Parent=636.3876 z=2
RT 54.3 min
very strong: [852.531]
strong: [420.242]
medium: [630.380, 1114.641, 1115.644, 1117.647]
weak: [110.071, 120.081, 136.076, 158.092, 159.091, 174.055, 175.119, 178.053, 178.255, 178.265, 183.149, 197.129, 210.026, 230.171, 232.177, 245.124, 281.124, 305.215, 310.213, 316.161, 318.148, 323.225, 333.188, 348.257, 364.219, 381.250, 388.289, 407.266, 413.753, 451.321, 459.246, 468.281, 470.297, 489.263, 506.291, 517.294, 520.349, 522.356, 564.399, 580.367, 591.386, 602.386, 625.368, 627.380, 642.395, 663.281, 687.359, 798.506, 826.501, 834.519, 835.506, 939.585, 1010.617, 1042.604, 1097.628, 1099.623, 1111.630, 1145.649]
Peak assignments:
175.119  y1 +R
333.188  y3 +AS
642.395  y6 +PVI
852.531  y8 +PL
420.242  b1 +[TMTpro]-D
517.294  b2 +P
630.380  b3 +L
826.501  b5 +PV
939.585  b6 +I
1010.617  b7 +A
158.092  y1-17
245.124  y2-17
316.161  y3-17
625.368  y6-17
834.519  y8-18
835.506  y8-17
602.386  a3
798.506  a5
627.380  p-18^2+
197.129  internal-PV
310.213  internal-LPV
381.250  internal-PVIA
407.266  internal-PLPV
468.281  internal-PVIAS
520.349  internal-PLPVI
591.386  internal-PLPVIA
305.215  tag ion
Peptide candidates:
1. [TMTpro]-DPLPVIASR - 99%
Mods: a TMTpro tag on the N-terminus
Formula: C51[13C]7H99N13[15N]2O16
Calculated monoisotopic mass: 1270.7570 Da
Mass error: +2.9 ppm
Explained intensity: 60%
Backbone bonds with an ion: 7 of 8
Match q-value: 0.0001
Protein's organism: Mus musculus
Observed mass: 1270.761 Da

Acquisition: Source species: Mus musculus. Sample conditions: material: heart. The sample was digested using trypsin. Spectra were acquired by HCD fragmentation; the instrument was Orbitrap Fusion Lumos.